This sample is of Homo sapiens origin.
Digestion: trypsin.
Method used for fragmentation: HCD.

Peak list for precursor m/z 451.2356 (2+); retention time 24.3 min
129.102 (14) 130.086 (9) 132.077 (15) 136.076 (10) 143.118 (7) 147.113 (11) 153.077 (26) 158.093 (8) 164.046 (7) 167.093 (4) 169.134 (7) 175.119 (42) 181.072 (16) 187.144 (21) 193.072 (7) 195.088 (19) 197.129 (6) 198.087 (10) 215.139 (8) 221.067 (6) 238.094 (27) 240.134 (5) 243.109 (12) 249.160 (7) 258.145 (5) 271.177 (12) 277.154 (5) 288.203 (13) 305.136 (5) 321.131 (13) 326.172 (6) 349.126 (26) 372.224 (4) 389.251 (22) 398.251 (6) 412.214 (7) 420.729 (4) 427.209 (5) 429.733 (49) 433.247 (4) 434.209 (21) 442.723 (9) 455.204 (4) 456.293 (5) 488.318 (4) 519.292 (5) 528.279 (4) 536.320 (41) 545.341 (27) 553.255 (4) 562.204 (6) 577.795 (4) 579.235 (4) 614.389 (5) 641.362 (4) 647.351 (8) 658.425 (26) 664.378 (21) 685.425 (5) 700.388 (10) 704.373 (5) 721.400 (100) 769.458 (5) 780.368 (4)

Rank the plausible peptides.
(carb)-HGQFTLR (99%)

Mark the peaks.
721.40	y_6
175.12	y_1
536.32	y_4
238.09	b_2
153.08	a_1
349.13	b_3-NH3
389.25	y_3
187.14	internal TL-CO
664.38	y_5
181.07	b_1
288.20	y_2
271.18	y_2-NH3
442.72	parent-NH3 2+
158.09	y_1-NH3
215.14	internal TL
647.35	y_5-NH3
197.13	internal TL-H2O
519.29	y_4-NH3
704.37	y_6-NH3
372.22	y_3-NH3

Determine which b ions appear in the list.
b1 and b2.

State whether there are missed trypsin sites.
It has none.

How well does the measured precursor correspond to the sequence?
Error +0.1 ppm vs. calculated m/z 451.2356.

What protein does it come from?
Signal recognition particle subunit SRP54 (SRP54, P61011), residues 324 to 330.